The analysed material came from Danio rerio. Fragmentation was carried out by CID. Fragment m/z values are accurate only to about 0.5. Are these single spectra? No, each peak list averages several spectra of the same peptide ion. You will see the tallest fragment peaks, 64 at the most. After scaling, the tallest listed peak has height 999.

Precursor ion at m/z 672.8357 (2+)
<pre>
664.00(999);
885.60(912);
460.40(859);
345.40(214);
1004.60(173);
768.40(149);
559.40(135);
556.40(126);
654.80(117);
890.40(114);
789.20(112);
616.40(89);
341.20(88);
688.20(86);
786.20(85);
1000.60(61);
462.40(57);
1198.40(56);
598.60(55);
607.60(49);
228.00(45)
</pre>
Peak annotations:
  345.40 y3 +PTK
  460.40 y4 +D
  559.40 y5 +V
  688.20 y6 +E
  789.20 y7 +T
  890.40 y8 +T
  1004.60 y9 +N
  616.40 y11²⁺ +NI
  228.00 b2 +(ac)-AN
  341.20 b3 +I
  556.40 b5 +NT
  786.20 b7 +TE
  885.60 b8 +V
  1000.60 b9 +D
  1198.40 b11 +PT
  607.60 y11-H2O²⁺
  768.40 b7-H2O
  664.00 prec-H2O²⁺
Shortlist: {"(ac)-ANINTTEVDPTK": "firm"}
Molecular formula: C56H93N15O23 | Theoretical neutral mass: 1343.6569 Da | Matched intensity: 95% | Cleavages seen: 10 of 11 | Residues whose order the peaks leave open: P10-T11